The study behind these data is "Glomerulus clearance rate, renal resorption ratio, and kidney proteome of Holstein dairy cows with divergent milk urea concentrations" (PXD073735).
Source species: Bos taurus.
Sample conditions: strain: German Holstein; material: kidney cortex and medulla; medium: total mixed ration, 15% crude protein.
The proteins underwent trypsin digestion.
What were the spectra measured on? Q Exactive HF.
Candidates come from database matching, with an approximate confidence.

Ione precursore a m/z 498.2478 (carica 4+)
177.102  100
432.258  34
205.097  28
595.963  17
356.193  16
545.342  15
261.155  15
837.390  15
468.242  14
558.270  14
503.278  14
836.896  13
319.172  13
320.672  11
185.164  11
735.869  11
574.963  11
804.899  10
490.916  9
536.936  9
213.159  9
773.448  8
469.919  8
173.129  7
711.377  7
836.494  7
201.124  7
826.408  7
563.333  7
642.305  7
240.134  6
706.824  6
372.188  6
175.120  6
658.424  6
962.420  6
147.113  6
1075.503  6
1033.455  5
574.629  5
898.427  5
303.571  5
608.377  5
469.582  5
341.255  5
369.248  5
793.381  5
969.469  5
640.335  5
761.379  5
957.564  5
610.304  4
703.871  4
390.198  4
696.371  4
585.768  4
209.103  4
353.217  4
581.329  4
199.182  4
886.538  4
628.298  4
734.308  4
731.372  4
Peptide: GFLSDLRDM(ox)LDAHLENK (0.99)
Modified residues: oxidation on M9
Precursor mass error: -0.2 ppm
Bonds covered: 11 of 16
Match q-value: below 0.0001
Protein: NIF3-like protein 1 (NIF3L1, Q05B89)
Position in protein: 345-361
Observed mass: 1988.962 Da
Order not fixed by the main ion series: G1-F2, L6-L10
Peak identities: y1 (147.113), int. LS-CO (173.129), a2 (177.102), int. LS (201.124), b2 (205.097), int. AH (209.103), y2 (261.155), y5^2+ (320.672), y6^2+ (356.193), y3-H2O (372.188), y3 (390.198), y12^3+ (490.916), y4 (503.278), y14^3+ (558.270), y15^3+ (595.963), y5 (640.335), y12-CH4SO^2+ (703.871), y6 (711.377), y12^2+ (735.869), y13^2+ (793.381), y14-CH4SO^2+ (804.899), y7 (826.408), y14^2+ (836.896)
Likely interfering peptide: LVGVPAALDLIISGR [z=3] - y1 (175.120), b2 (213.159), y3 (319.172), b4 (369.248), y4 (432.258), y5 (545.342), b7 (608.377), y6 (658.424), y7 (773.448), y8 (886.538), y9 (957.564)